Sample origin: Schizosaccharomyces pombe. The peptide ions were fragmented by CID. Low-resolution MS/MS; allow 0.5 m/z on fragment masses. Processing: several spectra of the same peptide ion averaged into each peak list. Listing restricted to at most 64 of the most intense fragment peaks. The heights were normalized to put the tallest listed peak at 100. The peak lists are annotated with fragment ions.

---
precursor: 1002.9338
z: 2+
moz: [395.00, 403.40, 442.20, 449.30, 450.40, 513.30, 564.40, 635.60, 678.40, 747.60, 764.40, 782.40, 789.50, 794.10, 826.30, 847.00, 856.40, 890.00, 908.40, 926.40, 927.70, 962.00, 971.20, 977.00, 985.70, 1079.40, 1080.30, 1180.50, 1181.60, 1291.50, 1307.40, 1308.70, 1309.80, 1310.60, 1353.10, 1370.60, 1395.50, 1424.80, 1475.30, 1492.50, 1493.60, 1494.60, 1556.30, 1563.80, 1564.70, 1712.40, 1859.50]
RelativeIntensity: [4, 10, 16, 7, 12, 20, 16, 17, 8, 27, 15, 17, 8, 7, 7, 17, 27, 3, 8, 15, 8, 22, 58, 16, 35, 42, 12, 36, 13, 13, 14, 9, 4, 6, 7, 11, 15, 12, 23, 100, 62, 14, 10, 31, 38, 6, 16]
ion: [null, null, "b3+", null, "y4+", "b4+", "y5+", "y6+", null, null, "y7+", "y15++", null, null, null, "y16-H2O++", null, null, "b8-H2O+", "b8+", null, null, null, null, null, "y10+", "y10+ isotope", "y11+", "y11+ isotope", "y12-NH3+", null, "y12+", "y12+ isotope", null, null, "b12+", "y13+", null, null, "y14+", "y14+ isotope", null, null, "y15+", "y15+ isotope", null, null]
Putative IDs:
#1 FFM(ox)APSQTSNNEANSSEK (firm, 99%)
PTMs: oxidation on M3
Molecular formula: C83H125N23O33S
Matched intensity: 60%
Protein match: Small ribosomal subunit protein bS1m (mrp51, O42855)
Protein's organism: Schizosaccharomyces pombe